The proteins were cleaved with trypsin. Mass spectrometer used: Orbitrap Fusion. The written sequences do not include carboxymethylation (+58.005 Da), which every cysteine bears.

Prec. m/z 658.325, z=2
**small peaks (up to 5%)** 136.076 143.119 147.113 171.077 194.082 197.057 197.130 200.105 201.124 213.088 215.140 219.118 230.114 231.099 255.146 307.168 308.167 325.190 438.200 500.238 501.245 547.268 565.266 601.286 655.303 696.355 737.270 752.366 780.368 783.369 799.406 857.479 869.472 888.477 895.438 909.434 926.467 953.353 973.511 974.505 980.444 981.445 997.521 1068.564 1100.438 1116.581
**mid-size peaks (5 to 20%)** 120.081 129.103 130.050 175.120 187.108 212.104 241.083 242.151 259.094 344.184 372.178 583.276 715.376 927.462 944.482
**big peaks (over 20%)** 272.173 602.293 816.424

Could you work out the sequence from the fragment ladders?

A precursor at m/z 658.325 with charge 2+ means a neutral mass of 1314.635 Da.

y series, read from the C-terminus, beginning at water plus a proton (19.018):
y1 175.120: +156.102 = R
y2 272.173: +97.053 = P
y4 501.245: +229.072 = possibly D + N (order not shown)
y5 602.293: +101.048 = T
y6 715.376: +113.083 = L/I
y7 816.424: +101.048 = T
y8 944.482: +128.058 = Q
Delta (MH+ - last y): 371.16 = a gap that this step does not resolve

b series, N-terminal residue first, counted from a proton (1.007):
b1 130.050: +129.043 = tentatively E
b2 259.094: +129.044 = E
b3 372.178: +113.084 = L/I
b4 500.238: +128.060 = Q
b5 601.286: +101.048 = T

These singly charged ions give only part of the sequence: (129.043 Da)ELQTLT(229.072 Da)PR. Leu and Ile weigh the same, so both are written L.

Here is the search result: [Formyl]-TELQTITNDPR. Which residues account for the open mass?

129.043 = [Formyl]-T (calculated 129.043)
229.072 = ND (calculated 229.070)
Its calculated mass is 1314.642 Da, and the precursor gives 1314.635.

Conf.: 85%
Fragment annotation: {"175.120": "y1", "272.173": "y2", "501.245": "y4", "602.293": "y5", "715.376": "y6", "816.424": "y7", "944.482": "y8", "130.050": "b1", "259.094": "b2", "372.178": "b3", "500.238": "b4", "601.286": "b5", "255.146": "y2-NH3", "799.406": "y7-NH3", "926.467": "y8-H2O", "927.462": "y8-NH3", "241.083": "b2-H2O", "583.276": "b5-H2O", "696.355": "b6-H2O", "231.099": "a2", "344.184": "a3", "197.130": "TI-H2O internal", "212.104": "QT-H2O internal", "213.088": "DP internal", "215.140": "TI internal", "230.114": "QT internal", "242.151": "LQ internal"}